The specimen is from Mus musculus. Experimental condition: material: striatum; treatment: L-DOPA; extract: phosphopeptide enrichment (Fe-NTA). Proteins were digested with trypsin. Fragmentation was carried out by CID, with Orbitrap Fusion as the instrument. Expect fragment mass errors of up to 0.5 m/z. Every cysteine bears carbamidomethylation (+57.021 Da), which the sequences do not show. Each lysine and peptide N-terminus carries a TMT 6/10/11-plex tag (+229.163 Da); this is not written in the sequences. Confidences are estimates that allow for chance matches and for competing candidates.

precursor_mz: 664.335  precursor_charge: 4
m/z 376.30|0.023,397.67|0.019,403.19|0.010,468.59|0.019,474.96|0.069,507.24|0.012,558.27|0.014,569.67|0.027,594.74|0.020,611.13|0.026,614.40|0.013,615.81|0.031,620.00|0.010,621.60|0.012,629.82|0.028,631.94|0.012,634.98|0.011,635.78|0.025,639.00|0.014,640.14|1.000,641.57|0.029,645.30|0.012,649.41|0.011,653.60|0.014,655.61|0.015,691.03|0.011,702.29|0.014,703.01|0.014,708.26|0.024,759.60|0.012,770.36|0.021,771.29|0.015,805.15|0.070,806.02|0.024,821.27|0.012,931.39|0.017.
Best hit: KDEWGLAAPIS[Phospho]PGPLT[Phospho]PMR
Confidence: high
Alternative assignments: nothing close
PTMs: phosphorylation on S11 and phosphorylation on T16 | Intensity explained: 68% | Protein match: Microtubule-associated protein 2 (Map2, P20357) | Position in protein: 273-291 | Organism: Mus musculus
Explained peaks: {"474.96": "y8++", "629.82": "b7++", "805.15": "b11-H3PO4++", "640.14": "prec-H3PO4++++"}